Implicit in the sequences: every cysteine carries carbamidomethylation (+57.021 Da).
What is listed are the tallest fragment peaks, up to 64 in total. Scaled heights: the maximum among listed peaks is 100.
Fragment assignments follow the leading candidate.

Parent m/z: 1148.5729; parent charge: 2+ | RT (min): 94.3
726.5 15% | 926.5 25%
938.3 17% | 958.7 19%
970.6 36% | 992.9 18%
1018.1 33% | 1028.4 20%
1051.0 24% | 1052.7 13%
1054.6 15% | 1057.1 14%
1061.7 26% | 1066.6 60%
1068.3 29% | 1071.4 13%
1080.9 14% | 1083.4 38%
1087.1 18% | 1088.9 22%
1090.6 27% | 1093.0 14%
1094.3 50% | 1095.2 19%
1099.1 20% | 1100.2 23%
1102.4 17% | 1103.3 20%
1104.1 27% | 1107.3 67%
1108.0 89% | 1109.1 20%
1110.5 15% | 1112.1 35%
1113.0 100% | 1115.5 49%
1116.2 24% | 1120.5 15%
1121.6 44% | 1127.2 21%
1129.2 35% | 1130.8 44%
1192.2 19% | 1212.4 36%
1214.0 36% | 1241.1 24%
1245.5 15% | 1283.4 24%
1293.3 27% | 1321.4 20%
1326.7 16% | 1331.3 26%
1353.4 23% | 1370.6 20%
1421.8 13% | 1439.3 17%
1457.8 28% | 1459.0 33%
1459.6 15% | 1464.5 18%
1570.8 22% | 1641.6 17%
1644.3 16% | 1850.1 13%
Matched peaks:
970.6,y8
1083.4,y9
1212.4,y10
1283.4,y11
1370.6,y12
1457.8,y13
1570.8,y14
1641.6,y15
726.5,b7
926.5,b9
1326.7,b13
1066.6,b11-18
Best candidate: IADELLALSSAELDDYSALMR
Match probability: 90%
Chemical formula: C99H162N24O36S | Monoisotopic mass: 2295.1304 Da | Precursor mass error: +0.4 ppm | Explained intensity: 19% | Cleavages seen: 8 of 20 | Order not fixed by the main ion series: I1-L6, D14-R21

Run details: Enzyme: trypsin. Fragmentation mode: CID. Fragment m/z values are accurate only to about 0.5.